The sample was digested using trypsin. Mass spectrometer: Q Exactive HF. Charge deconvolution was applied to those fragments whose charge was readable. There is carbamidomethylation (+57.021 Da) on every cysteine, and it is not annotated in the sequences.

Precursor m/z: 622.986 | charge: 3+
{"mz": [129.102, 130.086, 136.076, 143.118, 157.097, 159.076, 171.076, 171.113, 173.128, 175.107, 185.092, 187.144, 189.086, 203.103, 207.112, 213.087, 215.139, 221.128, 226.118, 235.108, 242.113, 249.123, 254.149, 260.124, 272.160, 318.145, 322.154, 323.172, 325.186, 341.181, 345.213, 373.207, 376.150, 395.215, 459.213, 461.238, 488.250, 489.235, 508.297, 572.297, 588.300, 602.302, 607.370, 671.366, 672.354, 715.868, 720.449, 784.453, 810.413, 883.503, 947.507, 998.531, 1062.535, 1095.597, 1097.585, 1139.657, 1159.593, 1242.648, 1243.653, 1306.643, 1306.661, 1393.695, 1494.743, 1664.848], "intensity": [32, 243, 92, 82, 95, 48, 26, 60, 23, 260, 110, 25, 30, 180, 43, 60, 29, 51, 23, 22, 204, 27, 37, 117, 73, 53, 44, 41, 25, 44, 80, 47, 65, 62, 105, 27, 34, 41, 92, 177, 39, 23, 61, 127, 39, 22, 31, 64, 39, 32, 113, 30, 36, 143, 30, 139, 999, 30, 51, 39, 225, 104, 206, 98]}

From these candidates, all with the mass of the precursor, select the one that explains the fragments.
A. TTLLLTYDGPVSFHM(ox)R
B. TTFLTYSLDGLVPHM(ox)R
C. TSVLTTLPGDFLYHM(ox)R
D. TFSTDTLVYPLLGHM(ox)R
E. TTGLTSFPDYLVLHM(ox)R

Answer: E
The counts of b and y ions that match are 4 for A, 4 for B, 3 for C, 4 for D and 15 for E.

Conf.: firm, 99%
Annotation: {"136.076": "immonium Y", "143.118": "GL-28 internal", "159.076": "TG internal", "171.076": "TS-18 internal", "171.113": "GL internal", "175.107": "a2", "185.092": "b2-18", "187.144": "LT-28 internal", "189.086": "TS internal", "203.103": "b2", "207.112": "SF-28 internal", "213.087": "PD internal", "215.139": "LT internal", "235.108": "SF internal", "242.113": "b3-18", "254.149": "TGL-18 internal", "260.124": "b3", "272.160": "TGL internal", "322.154": "y2", "345.213": "a4", "373.207": "b4", "376.150": "PDY internal", "395.215": "y3-64", "459.213": "y3", "489.235": "PDYL internal", "508.297": "y4-64", "572.297": "y4", "588.300": "PDYLV internal", "607.370": "y5-64", "671.366": "y5", "720.449": "y6-64", "784.453": "y6", "947.507": "y7", "1062.535": "y8", "1095.597": "y9-64", "1159.593": "y9", "1306.661": "y10", "1393.695": "y11", "1494.743": "y12", "1664.848": "y14"}